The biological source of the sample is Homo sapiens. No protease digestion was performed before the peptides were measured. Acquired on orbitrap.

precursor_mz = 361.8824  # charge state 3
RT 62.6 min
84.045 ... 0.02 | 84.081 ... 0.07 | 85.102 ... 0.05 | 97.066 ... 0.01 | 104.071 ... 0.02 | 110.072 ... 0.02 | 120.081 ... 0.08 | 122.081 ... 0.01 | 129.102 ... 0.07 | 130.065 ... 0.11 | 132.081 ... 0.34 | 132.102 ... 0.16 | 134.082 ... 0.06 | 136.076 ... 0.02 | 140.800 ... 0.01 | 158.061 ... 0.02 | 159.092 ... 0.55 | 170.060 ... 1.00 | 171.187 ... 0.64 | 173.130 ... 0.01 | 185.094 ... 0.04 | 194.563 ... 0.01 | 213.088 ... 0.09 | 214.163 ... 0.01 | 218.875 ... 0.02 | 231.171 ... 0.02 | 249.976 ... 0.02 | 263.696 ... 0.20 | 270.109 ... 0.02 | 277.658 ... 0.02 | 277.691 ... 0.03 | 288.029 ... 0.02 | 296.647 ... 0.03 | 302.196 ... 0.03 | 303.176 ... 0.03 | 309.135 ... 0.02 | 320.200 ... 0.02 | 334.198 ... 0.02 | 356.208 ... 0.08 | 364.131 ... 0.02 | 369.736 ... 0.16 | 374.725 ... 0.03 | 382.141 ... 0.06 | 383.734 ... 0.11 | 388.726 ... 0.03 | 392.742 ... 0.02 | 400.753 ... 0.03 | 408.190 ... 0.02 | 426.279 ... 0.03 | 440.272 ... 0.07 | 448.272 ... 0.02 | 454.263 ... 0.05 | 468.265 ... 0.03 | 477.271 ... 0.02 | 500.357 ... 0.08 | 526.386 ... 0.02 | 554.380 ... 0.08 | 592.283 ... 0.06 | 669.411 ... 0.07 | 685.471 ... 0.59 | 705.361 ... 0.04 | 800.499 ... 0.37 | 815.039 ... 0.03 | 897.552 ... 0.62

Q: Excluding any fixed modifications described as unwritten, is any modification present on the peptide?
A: No reportable modification.

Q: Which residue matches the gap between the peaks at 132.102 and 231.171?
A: The gap equals 99.069 and corresponds to valine (V), which has a residue mass of 99.068.

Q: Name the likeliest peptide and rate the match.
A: WPDGKRIVL
How sure: confident, 99%
Lower-ranked matches: none found

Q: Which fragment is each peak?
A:
K-NH3 immonium	84.08
y1	132.10
W immonium	159.09
y2	231.17
internal-PDG	270.11
p-NH3+++	356.21
y7++	400.75
y8-H2O++	440.27
y4	500.36
y6	685.47
y7	800.50
y8	897.55

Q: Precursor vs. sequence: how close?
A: Theoretical m/z = 361.8818, thus error = +1.6 ppm.